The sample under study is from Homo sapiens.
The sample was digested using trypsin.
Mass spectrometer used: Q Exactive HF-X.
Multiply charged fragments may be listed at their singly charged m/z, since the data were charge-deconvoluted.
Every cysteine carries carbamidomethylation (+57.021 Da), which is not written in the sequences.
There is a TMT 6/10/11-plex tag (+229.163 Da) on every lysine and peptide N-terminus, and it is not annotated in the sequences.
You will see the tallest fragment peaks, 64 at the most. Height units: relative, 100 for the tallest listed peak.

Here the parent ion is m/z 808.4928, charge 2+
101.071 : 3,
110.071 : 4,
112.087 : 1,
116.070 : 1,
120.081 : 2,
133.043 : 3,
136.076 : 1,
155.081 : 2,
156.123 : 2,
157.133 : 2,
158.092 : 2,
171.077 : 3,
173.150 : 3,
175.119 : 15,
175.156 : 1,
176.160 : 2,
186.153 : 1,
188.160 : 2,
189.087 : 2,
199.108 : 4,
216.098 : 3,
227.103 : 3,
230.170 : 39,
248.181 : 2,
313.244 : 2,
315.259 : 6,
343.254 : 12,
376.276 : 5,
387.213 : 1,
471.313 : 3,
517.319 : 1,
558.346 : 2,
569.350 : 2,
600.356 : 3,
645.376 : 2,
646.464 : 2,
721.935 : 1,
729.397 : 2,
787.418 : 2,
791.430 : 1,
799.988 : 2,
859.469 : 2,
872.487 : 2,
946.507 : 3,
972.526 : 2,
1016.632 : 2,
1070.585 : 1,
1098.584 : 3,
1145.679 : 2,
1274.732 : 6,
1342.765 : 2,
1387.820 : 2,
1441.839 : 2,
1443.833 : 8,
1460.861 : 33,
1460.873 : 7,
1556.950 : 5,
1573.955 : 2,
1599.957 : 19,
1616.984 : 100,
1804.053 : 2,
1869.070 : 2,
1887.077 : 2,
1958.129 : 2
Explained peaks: imm(Q) at 101.07 | imm(R-NH3) at 112.09 | y1-NH3+ at 158.09 | y1+ at 175.12 | intact tag at 230.17 | a1+ at 315.26 | b1+ at 343.25 | b2+ at 471.31 | b3+ at 600.36 | b4+ at 729.40 | precursor-NH3++ at 799.99 | y6+ at 1016.63 | y7+ at 1145.68
Suggested sequence: LQEELEKLR 85% / LQEEIEKIR 5%
Modifications: only the fixed ones
Monoisotopic mass: 1614.9711 Da
Precursor mass error: -0.0 ppm
Bond coverage: 5 of 8
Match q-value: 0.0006
Order taken from the database: L5-L8